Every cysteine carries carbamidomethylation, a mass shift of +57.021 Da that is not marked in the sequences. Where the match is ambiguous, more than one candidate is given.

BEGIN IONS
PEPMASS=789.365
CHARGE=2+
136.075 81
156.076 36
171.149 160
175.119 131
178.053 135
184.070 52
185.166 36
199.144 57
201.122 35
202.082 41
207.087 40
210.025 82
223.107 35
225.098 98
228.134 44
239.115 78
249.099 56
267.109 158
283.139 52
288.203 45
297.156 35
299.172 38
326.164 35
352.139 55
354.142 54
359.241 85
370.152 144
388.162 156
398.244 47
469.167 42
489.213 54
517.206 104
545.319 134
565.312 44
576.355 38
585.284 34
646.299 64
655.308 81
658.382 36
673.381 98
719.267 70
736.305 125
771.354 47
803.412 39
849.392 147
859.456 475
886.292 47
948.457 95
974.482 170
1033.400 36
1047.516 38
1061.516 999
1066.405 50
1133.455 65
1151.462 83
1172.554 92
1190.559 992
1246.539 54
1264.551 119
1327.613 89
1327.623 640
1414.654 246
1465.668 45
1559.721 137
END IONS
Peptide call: YSHESDWQWALR
Confidence in the match: 90%
Modified residues: none
Bonds covered: 11 of 11
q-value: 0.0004
Protein match: NF-kappa-B-repressing factor (Nkrf, A0A668KL68)
Position in protein: 43-54
Species: Mus musculus
Fragment ions: y1 at 175.119, y2 at 288.203, y3 at 359.241, y4 at 545.319, y5 at 673.381, y6 at 859.456, y7 at 974.482, y8 at 1061.516, y9 at 1190.559, y10 at 1327.613, y11 at 1414.654, b3 at 388.162, b4 at 517.206, b6 at 719.267, b8 at 1033.400, y9-H2O at 1172.554, y10-H2O++ at 655.308, b3-H2O at 370.152, a2 at 223.107, a4 at 489.213, int SH-H2O at 207.087, int SH at 225.098, int HE-CO at 239.115, int HE-H2O at 249.099, int HE at 267.109, int SHE at 354.142, int HESD at 469.167, immonium Y at 136.075

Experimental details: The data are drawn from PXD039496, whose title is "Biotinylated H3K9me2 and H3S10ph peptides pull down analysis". Organism(s): Mus musculus. Recorded for this sample: strain: EGFP-SSC cell line; material: spermatogonial stem cell lysate; treatment: H3K9me2 peptide bait; time: 48 h differentiation co-culture; extract: biotin-streptavidin peptide pull-down, on-bead digest. Cleavage enzyme: trypsin. The data come from Orbitrap Fusion Lumos. Note that fragments of known charge are reported as if singly charged.